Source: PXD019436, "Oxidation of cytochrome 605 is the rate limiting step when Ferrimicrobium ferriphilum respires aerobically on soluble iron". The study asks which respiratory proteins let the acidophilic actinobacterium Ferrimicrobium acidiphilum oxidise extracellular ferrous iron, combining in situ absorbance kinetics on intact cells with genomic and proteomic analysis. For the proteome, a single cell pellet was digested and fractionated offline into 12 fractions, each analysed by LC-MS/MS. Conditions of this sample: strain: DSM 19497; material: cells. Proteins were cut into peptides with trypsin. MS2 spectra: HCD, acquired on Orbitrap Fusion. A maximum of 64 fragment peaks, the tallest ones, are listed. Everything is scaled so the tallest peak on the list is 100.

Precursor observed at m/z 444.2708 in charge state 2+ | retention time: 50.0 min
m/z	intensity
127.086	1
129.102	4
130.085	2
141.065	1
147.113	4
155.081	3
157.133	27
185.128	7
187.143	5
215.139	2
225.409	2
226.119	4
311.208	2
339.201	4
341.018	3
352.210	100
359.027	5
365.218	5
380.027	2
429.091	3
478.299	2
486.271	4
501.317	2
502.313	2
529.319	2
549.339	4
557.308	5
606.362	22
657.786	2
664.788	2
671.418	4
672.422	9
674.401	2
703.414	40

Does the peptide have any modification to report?
No, nothing to report.

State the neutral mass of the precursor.
The calculation (m/z − 1.00728) × 2 returns 886.527 Da.

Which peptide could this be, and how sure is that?
AIPGAIFAK
Match probability: 0.99

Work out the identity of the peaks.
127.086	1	internal PG-CO
129.102	4	y1-H2O
130.085	2	y1-NH3
141.065	1	n/a
147.113	4	y1
155.081	3	internal PG
157.133	27	a2
185.128	7	b2
187.143	5	n/a
215.139	2	n/a
225.409	2	n/a
226.119	4	internal PGA
311.208	2	a4
339.201	4	b4
341.018	3	n/a
352.210	100	y7 2+
359.027	5	n/a
365.218	5	y3
380.027	2	n/a
429.091	3	n/a
478.299	2	y4
486.271	4	internal PGAIF
501.317	2	n/a
502.313	2	n/a
529.319	2	n/a
549.339	4	y5
557.308	5	internal PGAIFA
606.362	22	y6
657.786	2	n/a
664.788	2	n/a
671.418	4	n/a
672.422	9	n/a
674.401	2	n/a
703.414	40	y7

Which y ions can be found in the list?
y1, y3, y4, y5, y6 and y7.